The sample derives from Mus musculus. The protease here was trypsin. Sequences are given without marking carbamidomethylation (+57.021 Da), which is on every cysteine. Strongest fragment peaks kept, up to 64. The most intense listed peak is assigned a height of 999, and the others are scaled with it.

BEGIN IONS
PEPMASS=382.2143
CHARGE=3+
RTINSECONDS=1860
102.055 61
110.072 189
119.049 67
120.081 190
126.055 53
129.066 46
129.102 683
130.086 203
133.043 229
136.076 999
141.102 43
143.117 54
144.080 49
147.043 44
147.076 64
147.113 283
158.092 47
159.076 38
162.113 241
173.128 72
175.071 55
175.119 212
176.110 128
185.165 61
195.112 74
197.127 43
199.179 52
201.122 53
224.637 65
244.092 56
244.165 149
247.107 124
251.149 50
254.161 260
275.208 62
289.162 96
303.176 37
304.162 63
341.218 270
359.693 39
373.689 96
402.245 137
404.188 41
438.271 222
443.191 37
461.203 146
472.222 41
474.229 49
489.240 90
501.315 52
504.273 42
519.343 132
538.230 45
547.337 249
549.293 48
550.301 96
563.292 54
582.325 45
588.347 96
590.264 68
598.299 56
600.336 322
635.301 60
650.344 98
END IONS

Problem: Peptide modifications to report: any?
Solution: None.

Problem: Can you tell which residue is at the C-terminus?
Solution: K = lysine.

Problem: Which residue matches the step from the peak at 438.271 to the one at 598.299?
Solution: A difference of 160.028 is observed; it matches cysteine (C) with carbamidomethylation, residue mass 160.031.

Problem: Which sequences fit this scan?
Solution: RPPPVCPPPK
Confidence: very high

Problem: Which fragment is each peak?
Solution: y1-18 = 129.102; y1 = 147.113; y3 = 341.218; b2 = 254.161; b5 = 547.337; imm C(cam) = 133.043; y4 = 438.271; y1-17 = 130.086; y2 = 244.165; a5 = 519.343; b3^2 = 176.110; b4^2 = 224.637; y5 = 598.299

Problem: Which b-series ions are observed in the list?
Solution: b2, b3, b4 and b5.